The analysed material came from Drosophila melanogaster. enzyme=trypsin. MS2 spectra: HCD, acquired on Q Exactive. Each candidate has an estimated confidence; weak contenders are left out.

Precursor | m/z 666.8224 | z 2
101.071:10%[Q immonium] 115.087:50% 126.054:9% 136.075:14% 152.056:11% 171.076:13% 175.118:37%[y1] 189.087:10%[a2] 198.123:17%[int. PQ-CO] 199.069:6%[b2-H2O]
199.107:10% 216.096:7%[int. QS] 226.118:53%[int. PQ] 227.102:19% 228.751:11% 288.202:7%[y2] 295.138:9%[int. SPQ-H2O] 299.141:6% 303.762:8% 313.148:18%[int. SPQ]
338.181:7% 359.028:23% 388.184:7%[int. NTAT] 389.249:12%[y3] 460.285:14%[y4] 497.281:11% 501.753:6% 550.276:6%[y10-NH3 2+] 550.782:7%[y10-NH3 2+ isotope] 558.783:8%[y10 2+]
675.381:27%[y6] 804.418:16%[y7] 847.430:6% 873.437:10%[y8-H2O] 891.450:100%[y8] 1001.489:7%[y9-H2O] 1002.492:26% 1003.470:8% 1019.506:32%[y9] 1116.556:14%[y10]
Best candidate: ESPQSENTATLR
Conf.: 99%
Alternative assignments: none close
Elemental formula: C53H89N17O23
Calculated monoisotopic mass: 1331.6317 Da
Precursor mass error: -1.1 ppm
Matched intensity: 64%
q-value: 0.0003
From protein: Short stop, isoform H (shot, A1Z9J3)
Protein positions: 7048-7059
Stretches of unproven order: E1-S2, N7-T8